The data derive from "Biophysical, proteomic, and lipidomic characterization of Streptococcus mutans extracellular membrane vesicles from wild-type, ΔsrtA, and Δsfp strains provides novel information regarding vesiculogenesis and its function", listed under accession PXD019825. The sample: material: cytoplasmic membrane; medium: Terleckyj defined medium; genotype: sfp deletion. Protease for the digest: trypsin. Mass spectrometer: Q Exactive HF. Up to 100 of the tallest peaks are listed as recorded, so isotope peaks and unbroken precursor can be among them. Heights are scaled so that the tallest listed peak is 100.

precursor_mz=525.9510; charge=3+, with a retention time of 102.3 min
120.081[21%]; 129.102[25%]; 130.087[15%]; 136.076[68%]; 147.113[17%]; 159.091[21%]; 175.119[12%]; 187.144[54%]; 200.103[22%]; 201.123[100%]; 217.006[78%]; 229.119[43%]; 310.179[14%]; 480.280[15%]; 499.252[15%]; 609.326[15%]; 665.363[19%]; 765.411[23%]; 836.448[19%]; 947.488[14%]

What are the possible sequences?
DLAQALQAGVEVAYK
Estimated confidence: firm, 99%

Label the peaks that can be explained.
* 129.102 = y1-H2O
* 130.087 = y1-NH3
* 136.076 = imm(Y)
* 147.113 = y1
* 200.103 = internal-AQ
* 201.123 = a2
* 229.119 = b2
* 310.179 = y2
* 480.280 = y4
* 499.252 = b5
* 609.326 = y5
* 665.363 = y13-H2O++
* 765.411 = y7
* 836.448 = y8
* 947.488 = y9-NH3

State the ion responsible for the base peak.
The annotation at m/z 201.123 is a2, which stands for the first 2 residues (DL), charge 1+, minus CO.